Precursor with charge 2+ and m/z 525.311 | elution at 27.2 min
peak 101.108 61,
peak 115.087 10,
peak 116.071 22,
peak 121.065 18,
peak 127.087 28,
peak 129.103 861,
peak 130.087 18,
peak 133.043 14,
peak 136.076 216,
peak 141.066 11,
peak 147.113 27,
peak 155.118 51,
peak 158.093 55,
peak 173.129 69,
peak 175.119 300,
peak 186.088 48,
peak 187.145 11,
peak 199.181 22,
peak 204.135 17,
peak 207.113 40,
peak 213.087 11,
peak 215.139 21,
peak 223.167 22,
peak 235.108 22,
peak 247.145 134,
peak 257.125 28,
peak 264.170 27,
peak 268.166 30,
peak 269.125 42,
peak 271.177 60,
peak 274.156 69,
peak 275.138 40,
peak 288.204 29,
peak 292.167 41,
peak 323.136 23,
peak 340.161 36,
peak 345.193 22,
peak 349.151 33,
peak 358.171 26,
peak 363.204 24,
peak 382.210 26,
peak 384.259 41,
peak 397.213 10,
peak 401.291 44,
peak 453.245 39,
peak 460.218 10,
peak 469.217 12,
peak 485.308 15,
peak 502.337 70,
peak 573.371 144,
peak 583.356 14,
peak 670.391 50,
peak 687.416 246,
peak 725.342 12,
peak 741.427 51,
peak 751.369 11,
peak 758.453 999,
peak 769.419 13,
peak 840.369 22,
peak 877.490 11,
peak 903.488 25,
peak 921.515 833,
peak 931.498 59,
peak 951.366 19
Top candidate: KYANATLLR
Posterior probability: 0.99
Mods: none; Formula: C47H80N14O13; Theoretical neutral mass: 1048.6029 Da; Share of listed intensity explained: 68%; Bonds covered: 8 of 8; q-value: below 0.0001; Measured neutral mass: 1048.607 Da; Order not shown by the fragments: none
Peak labels:
peak 101.108 61 a1,
peak 115.087 10 none,
peak 116.071 22 none,
peak 121.065 18 none,
peak 127.087 28 none,
peak 129.103 861 none,
peak 130.087 18 none,
peak 133.043 14 none,
peak 136.076 216 imm Y,
peak 141.066 11 none,
peak 147.113 27 none,
peak 155.118 51 none,
peak 158.093 55 y1-NH3,
peak 173.129 69 none,
peak 175.119 300 y1,
peak 186.088 48 int(AN),
peak 187.145 11 int(TL-CO),
peak 199.181 22 none,
peak 204.135 17 none,
peak 207.113 40 int(YA-CO),
peak 213.087 11 none,
peak 215.139 21 int(TL),
peak 223.167 22 none,
peak 235.108 22 int(YA),
peak 247.145 134 none,
peak 257.125 28 int(ANA),
peak 264.170 27 a2,
peak 268.166 30 none,
peak 269.125 42 none,
peak 271.177 60 y2-NH3,
peak 274.156 69 b2-H2O,
peak 275.138 40 b2-NH3,
peak 288.204 29 y2,
peak 292.167 41 b2,
peak 323.136 23 none,
peak 340.161 36 none,
peak 345.193 22 b3-H2O,
peak 349.151 33 int(YAN),
peak 358.171 26 int(ANAT),
peak 363.204 24 b3,
peak 382.210 26 none,
peak 384.259 41 y3-NH3,
peak 397.213 10 none,
peak 401.291 44 y3,
peak 453.245 39 none,
peak 460.218 10 b4-NH3,
peak 469.217 12 none,
peak 485.308 15 y4-NH3,
peak 502.337 70 y4,
peak 573.371 144 y5,
peak 583.356 14 none,
peak 670.391 50 y6-NH3,
peak 687.416 246 y6,
peak 725.342 12 none,
peak 741.427 51 y7-NH3,
peak 751.369 11 none,
peak 758.453 999 y7,
peak 769.419 13 none,
peak 840.369 22 none,
peak 877.490 11 none,
peak 903.488 25 none,
peak 921.515 833 y8,
peak 931.498 59 none,
peak 951.366 19 none

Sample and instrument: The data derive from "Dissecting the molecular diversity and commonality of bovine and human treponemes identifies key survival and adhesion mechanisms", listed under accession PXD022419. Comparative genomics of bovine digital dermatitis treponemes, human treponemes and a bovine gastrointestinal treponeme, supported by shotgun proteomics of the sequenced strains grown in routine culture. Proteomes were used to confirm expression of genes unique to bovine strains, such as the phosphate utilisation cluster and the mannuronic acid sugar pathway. Experimental condition: material: cell pellet. Proteins were cut into peptides with trypsin. Instrument = Q Exactive.